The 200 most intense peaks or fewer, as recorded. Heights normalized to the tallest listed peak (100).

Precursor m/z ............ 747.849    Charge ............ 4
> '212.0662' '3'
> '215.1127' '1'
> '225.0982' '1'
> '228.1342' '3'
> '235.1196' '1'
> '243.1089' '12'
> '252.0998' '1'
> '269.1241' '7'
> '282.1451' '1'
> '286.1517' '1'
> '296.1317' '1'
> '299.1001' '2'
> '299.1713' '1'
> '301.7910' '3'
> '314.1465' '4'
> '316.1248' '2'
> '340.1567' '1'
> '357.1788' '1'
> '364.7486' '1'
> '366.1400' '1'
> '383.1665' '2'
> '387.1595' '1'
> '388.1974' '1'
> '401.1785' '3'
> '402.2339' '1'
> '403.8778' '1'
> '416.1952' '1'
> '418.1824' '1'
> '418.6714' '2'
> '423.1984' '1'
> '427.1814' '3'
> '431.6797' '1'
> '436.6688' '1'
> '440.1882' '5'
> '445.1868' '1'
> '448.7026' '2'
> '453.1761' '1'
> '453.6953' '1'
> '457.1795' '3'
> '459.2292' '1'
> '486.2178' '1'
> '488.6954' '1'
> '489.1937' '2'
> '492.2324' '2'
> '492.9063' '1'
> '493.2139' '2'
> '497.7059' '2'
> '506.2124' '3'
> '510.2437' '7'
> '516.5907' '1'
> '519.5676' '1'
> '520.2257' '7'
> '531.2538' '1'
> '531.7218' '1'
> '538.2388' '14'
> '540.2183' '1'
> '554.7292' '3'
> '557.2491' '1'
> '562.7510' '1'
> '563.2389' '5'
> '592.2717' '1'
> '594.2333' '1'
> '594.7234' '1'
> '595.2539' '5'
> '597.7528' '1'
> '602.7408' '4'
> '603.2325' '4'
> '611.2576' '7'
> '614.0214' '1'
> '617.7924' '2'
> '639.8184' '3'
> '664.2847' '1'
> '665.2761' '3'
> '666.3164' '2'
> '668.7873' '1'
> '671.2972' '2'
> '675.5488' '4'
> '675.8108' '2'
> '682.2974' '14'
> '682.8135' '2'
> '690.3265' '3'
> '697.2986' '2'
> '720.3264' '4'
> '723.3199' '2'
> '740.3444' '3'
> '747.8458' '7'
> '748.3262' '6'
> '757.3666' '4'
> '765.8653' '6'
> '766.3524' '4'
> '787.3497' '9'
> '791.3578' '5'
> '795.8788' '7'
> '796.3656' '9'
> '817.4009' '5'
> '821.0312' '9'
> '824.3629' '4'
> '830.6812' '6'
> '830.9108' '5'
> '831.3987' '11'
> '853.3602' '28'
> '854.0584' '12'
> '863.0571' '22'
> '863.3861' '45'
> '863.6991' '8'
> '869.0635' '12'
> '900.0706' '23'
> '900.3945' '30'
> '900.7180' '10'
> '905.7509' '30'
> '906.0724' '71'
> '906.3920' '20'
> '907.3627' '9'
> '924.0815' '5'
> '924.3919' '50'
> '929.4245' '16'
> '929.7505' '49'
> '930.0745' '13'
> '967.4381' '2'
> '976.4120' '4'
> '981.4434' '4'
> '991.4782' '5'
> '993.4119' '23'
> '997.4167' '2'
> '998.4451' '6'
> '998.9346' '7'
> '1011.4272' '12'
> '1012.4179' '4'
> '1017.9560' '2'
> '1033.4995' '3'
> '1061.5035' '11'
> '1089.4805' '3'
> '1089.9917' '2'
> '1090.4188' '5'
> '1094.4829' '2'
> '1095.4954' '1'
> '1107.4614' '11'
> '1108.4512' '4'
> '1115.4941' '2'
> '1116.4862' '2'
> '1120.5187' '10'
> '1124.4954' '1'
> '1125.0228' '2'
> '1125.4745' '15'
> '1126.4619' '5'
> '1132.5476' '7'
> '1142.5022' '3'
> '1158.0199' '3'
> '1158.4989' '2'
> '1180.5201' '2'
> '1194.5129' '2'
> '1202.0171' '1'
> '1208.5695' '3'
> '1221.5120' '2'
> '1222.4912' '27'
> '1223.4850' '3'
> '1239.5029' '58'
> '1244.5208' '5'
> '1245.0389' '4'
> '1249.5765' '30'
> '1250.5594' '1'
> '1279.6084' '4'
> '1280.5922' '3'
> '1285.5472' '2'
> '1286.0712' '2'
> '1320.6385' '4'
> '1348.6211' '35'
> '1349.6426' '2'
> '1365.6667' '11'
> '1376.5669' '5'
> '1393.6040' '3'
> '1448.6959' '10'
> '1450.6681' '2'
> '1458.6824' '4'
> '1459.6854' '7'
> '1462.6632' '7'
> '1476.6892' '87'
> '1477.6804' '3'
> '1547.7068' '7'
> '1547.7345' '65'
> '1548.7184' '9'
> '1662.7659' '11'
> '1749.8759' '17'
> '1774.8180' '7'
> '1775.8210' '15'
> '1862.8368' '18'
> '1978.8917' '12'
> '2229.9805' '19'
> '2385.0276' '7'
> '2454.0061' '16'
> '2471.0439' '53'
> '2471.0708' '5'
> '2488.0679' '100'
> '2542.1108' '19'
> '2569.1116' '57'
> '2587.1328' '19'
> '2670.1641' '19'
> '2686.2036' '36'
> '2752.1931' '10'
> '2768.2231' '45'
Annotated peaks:
402.23: y4
1749.88: y16
243.11: b3 +GGQ
314.15: b4 +A
401.18: b5 +S
538.24: b6 +H
595.25: b7 +G
682.30: b8 +S
853.36: b10 +GN
427.18: b10²⁺
924.39: b11 +A
1011.43: b12 +S
506.21: b12²⁺
1125.47: b13 +N
563.24: b13²⁺
1239.50: b14 +N
668.79: b15²⁺ +P
1393.60: b16 +G
697.30: b16²⁺
863.39: b19²⁺ +NFA
998.45: b21²⁺ +NR
2229.98: b23 +PH
1115.49: b23²⁺
2488.07: b25 +EE
1244.52: b25²⁺
2587.13: b26 +V
863.06: b26³⁺
905.75: b27³⁺ +Q
929.42: b28³⁺ +A
1286.07: y25-NH3²⁺
225.10: b3-H2O
296.13: b4-H2O
383.17: b5-H2O
520.23: b6-H2O
664.28: b8-H2O
665.28: b8-NH3
418.18: b10-H2O²⁺
418.67: b10-NH3²⁺
906.39: b11-H2O
907.36: b11-NH3
453.70: b11-H2O²⁺
993.41: b12-H2O
497.71: b12-NH3²⁺
1107.46: b13-H2O
1108.45: b13-NH3
554.73: b13-NH3²⁺
1221.51: b14-H2O
1222.49: b14-NH3
611.26: b14-H2O²⁺
1376.57: b16-NH3
1978.89: b21-NH3
2471.04: b25-NH3
2569.11: b26-H2O
1285.55: b26-NH3²⁺
2768.22: b28-H2O
215.11: a3
286.15: a4
510.24: a6
747.85: p⁴⁺
228.13: int(VQ)
235.12: int(PH)
269.12: int(NPG)
299.17: int(VQA)
316.12: int(SNN)
357.18: int(EVQ)
416.20: int(PGNF)
486.22: int(EEVQ)
592.27: int(PHEEV)
1223.49: b14-NH3 M+1
First choice: GGQASHGSGNASNNPGNFANRPHEEVQAIA
Certainty: 99%
PTMs: none | Chemical formula: C122H186N44O45 | Theoretical neutral mass: 2987.3619 Da | Matched intensity: 47% | Backbone bonds with an ion: 20 of 29 | Taxon: Sordaria macrospora | Peptide ends: one end was not made by the enzyme | Order taken from the database: G1-Q3, G9-N10, N17-A19, N20-R21, P22-H23, I29-A30

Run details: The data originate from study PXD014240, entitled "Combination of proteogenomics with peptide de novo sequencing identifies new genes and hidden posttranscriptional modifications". Organism: Sordaria macrospora. Proteolysis was carried out with trypsin.